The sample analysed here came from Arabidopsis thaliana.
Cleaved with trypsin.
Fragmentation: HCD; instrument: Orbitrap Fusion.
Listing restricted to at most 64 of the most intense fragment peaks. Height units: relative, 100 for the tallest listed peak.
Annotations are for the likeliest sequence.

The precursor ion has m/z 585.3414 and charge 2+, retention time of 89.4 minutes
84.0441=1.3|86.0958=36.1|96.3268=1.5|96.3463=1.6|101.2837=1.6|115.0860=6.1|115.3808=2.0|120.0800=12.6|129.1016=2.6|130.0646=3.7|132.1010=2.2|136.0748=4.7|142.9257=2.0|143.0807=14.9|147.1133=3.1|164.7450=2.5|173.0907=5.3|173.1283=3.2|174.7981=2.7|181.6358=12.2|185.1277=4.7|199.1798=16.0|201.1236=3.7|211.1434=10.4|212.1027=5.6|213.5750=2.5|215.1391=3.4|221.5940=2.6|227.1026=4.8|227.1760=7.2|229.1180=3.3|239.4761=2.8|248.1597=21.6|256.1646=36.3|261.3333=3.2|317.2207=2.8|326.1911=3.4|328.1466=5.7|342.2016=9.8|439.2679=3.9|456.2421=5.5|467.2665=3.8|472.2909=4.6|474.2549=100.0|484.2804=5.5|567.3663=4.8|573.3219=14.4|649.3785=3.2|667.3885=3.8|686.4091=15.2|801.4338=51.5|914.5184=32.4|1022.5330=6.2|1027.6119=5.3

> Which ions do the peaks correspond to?
- imm(E-H2O), 84.04
- imm(L/I), 86.10
- a2, 115.09
- y1-H2O, 129.10
- b2, 143.08
- y1, 147.11
- internal AL, 185.13
- internal LL-CO, 199.18
- internal LD-CO, 201.12
- internal PE, 227.10
- internal LL, 227.18
- internal LD, 229.12
- y2, 248.16
- b3, 256.16
- internal LLD, 342.20
- y4-H2O, 456.24
- y4, 474.25
- b5, 484.28
- y5, 573.32
- y6, 686.41
- y7, 801.43
- y8, 914.52
- y9, 1027.61

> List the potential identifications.
AALLDLVPETK [0.99]

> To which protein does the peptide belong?
Lycopene beta cyclase, chloroplastic (LCY1, Q38933), residues 54 to 64 (not unique: other genes encoding it, 2).

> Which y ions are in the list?
y1, y2, y4, y5, y6, y7, y8 and y9.